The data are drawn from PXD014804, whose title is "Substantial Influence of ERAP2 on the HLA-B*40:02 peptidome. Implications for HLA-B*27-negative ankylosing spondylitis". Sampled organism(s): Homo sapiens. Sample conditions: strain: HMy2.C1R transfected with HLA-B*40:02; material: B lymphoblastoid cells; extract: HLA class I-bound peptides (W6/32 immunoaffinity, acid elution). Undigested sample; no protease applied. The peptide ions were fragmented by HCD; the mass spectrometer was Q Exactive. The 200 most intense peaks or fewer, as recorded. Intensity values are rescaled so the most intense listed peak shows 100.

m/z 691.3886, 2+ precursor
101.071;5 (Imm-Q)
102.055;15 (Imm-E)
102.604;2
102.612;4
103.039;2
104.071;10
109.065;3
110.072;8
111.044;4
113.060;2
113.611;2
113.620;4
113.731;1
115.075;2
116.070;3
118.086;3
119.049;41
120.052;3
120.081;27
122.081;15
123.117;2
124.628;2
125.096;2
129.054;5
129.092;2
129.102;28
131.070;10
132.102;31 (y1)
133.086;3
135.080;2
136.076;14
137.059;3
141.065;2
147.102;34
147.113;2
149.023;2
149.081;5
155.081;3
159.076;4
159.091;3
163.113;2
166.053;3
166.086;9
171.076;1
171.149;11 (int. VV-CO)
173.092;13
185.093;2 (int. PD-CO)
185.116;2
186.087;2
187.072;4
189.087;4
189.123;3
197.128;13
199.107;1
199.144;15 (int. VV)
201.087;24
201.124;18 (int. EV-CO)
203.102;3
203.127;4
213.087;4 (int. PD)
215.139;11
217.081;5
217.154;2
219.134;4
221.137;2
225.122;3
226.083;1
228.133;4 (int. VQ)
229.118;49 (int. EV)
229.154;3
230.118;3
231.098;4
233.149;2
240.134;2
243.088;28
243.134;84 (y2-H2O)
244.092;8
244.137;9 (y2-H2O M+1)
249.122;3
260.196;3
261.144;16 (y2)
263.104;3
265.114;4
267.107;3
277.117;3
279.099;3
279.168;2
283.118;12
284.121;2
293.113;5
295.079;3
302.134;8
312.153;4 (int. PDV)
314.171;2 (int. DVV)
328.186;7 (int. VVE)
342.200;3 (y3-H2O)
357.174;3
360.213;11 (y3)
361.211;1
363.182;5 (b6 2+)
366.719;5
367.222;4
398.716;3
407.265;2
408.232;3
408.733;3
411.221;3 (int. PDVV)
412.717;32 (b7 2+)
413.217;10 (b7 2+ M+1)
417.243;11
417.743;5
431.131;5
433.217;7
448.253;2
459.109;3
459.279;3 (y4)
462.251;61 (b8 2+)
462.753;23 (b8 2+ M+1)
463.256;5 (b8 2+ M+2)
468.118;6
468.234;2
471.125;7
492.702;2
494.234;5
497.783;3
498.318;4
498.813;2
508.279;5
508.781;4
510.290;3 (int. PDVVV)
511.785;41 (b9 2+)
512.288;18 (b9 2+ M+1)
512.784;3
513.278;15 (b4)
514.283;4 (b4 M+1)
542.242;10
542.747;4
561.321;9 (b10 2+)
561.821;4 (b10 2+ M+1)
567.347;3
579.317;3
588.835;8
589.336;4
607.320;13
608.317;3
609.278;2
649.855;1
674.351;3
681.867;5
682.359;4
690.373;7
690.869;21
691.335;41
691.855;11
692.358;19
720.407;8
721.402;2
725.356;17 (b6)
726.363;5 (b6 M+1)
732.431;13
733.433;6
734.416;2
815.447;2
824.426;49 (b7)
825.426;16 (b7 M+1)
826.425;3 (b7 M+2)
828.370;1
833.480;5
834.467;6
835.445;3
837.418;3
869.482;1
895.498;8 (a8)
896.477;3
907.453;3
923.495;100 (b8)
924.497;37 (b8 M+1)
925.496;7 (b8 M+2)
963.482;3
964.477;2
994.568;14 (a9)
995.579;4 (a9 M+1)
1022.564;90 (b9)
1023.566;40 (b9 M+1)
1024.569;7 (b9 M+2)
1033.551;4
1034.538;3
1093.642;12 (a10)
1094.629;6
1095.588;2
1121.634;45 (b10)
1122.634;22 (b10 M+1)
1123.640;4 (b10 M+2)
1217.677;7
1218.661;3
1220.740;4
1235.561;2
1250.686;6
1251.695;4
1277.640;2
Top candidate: REVQPDVVVVEL [secure, 99%]
Calculated monoisotopic mass: 1380.7613 Da
Error: +1.0 ppm
Matched intensity: 54%
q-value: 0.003
Protein match: TraB domain-containing protein (TRABD, Q9H4I3)
Position in protein: 96-107
Species: Homo sapiens
Neutral mass: 1380.763 Da